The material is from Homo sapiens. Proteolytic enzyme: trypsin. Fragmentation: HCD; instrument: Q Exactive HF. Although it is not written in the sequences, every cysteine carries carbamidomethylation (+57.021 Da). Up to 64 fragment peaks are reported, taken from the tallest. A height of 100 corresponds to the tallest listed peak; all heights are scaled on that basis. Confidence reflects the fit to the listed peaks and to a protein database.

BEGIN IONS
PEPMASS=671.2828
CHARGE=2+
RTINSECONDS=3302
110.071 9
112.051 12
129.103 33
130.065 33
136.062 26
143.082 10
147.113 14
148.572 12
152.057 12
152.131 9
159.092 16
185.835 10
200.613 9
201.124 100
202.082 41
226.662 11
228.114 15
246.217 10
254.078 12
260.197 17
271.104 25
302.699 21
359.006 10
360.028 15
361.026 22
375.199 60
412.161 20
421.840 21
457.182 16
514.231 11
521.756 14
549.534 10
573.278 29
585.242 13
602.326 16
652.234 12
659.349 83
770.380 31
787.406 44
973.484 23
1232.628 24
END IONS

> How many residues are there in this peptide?
12 residues in total.

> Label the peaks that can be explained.
129.103: y1-H2O
147.113: y1
159.092: imm(W)
202.082: b2
271.104: b3-H3PO4
375.199: y4
457.182: b4-H3PO4
521.756: y10-H3PO4^2+
585.242: b5-H3PO4
602.326: y6
659.349: y7
770.380: y8-NH3
787.406: y8
973.484: y9

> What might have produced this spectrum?
SNS[Phospho]WQGNLGGNK, 0.98

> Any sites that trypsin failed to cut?
Zero missed sites.

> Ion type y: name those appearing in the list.
y1, y4, y6, y7, y8 and y9.